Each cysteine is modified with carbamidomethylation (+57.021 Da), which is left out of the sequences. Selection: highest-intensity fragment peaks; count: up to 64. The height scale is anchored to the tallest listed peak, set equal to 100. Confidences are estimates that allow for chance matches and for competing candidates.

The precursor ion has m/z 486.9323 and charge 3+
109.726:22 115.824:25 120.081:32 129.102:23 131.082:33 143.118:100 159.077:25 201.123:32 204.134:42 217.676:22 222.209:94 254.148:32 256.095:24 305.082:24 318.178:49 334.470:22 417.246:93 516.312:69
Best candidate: GTIAVEGSDLVVNGK (0.90)
PTMs: none
Formula: C62H107N17O23
Theoretical neutral mass: 1457.7726 Da
Precursor error: +1.7 ppm
Explained intensity: 48%
Protein: Glyceraldehyde-3-phosphate dehydrogenase (GPD, Q8WZN0)
Position in protein: 57-71
Species: Sordaria macrospora
Interpreted peaks: y2 at 204.134 | y3 at 318.178 | y4 at 417.246 | y5 at 516.312 | b2 at 159.077 | y1-H2O at 129.102 | b3-H2O at 254.148 | a2 at 131.082

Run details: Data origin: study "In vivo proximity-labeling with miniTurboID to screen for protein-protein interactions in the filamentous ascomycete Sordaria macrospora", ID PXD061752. Sample species: Sordaria macrospora. Sample details: material: mycelium, biotin affinity-enriched proteins; medium: Biomalt maize medium. The sample was digested using trypsin. Note that the instrument was Q Exactive HF. Multiply charged fragments may be listed at their singly charged m/z, since the data were charge-deconvoluted.